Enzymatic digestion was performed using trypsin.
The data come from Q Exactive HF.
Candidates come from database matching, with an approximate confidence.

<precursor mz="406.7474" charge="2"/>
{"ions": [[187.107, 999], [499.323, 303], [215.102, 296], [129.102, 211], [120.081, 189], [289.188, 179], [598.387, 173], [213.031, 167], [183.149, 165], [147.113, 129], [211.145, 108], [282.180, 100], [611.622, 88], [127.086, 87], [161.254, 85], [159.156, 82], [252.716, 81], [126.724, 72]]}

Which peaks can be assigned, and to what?
147.113 y1+ +K, 289.188 y3+ +AA, 499.323 y5+ +PI, 598.387 y6+ +V, 215.102 b2+ +DV, 129.102 y1-H2O+, 187.107 a2+, 183.149 int PI-CO, 211.145 int PI, 282.180 int PIA

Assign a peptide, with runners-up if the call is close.
DVVPIAAK [highly likely]

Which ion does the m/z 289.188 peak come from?
At m/z 289.188 the ion is y3+, which denotes the last 3 residues (AAK), charge 1+.

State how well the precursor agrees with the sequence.
Computed m/z 406.7475, giving -0.1 ppm error.

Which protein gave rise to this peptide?
Uncharacterized protein conserved in bacteria (NCTC7972_02138, A0A8G2M9B5, Staphylococcus aureus), residues 39 to 46; number of other genes with the same peptide: 8.